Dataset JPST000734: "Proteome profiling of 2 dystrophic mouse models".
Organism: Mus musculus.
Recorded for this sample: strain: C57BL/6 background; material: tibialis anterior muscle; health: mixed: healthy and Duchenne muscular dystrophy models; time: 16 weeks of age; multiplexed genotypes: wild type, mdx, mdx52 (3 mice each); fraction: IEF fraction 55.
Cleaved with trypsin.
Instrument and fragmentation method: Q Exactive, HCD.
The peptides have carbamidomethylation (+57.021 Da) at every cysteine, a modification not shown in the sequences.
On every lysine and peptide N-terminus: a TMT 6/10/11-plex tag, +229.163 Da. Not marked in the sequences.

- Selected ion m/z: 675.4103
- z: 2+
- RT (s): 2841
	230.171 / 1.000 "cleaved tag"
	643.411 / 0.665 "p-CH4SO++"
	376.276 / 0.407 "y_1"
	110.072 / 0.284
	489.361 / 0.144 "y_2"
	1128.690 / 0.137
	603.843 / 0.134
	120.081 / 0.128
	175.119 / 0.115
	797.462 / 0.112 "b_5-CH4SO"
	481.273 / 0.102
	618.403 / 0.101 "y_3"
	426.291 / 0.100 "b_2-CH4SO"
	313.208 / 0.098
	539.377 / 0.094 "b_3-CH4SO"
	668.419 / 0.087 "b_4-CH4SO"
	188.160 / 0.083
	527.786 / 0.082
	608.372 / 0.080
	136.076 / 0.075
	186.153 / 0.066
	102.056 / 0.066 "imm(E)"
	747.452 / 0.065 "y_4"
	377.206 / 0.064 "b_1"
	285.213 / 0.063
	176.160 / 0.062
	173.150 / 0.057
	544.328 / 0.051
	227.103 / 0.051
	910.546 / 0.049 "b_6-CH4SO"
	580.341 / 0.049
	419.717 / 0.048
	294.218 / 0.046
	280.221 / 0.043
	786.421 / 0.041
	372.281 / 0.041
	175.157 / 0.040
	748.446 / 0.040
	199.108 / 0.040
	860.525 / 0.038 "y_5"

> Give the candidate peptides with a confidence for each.
M(+15.99)LLEEIK
Match confidence: confident

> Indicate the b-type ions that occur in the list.
b1.